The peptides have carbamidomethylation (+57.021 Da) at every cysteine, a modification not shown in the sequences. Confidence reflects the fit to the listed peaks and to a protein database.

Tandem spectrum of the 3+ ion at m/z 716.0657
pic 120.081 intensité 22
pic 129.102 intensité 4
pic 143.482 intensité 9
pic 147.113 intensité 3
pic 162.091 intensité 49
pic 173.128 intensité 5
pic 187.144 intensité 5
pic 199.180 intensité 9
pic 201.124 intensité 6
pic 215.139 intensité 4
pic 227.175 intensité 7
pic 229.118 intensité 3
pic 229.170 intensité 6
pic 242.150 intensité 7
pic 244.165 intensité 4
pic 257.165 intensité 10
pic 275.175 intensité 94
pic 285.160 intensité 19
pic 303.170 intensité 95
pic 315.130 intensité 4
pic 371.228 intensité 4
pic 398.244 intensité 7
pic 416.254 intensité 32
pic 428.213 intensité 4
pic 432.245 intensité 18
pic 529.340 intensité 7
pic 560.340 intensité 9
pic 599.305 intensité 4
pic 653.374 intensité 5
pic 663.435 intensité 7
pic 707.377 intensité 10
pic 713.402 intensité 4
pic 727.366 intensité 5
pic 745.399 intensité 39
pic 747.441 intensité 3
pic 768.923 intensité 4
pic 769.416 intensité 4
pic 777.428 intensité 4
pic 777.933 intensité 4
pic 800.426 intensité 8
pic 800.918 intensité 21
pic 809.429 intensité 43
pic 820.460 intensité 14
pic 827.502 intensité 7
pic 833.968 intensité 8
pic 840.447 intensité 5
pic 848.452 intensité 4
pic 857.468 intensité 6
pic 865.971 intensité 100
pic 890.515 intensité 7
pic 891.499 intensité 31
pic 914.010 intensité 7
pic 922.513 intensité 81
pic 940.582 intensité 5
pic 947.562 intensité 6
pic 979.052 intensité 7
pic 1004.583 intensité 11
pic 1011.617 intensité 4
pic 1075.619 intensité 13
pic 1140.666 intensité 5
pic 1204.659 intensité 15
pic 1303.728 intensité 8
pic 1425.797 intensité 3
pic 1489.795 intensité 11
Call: [Acetyl]-FLILQGEVEAIALM[Oxidation]KPTSK (moderate)
Neutral mass: 2145.175 Da
Ion assignments:
y1: 147.11
y4: 432.25
y5: 560.34
y6: 707.38
y7: 820.46
y8: 891.50
y9: 1004.58
y10: 1075.62
y11: 1204.66
y12: 1303.73
y14: 1489.80
y14++: 745.40
y15++: 809.43
y16++: 865.97
y17++: 922.51
y18++: 979.05
b2: 303.17
b3: 416.25
b4: 529.34
y1-H2O: 129.10
y8-CH4SO: 827.50
y9-CH4SO: 940.58
y10-CH4SO: 1011.62
y11-CH4SO: 1140.67
y14-CH4SO: 1425.80
y14-CH4SO++: 713.40
y15-CH4SO++: 777.43
y15-H2O++: 800.43
y15-NH3++: 800.92
y16-CH4SO++: 833.97
y17-CH4SO++: 890.52
b2-H2O: 285.16
b3-H2O: 398.24
a1: 162.09
a2: 275.18
internal-LI-CO: 199.18
internal-EV-CO: 201.12
internal-LI: 227.18
internal-EV: 229.12
internal-LQ: 242.15
internal-QGE: 315.13
internal-LQGE: 428.21
immonium F: 120.08
y15-CH4SO++ 13C: 777.93

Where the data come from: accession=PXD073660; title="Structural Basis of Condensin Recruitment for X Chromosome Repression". Material from Caenorhabditis elegans was analysed. Recorded for this sample: treatment: BS3 cross-linking; dose: 0.5 mM BS3; extract: in-gel trypsin digest of cross-linked bands. Digested with trypsin. The instrument in this experiment was Orbitrap Ascend.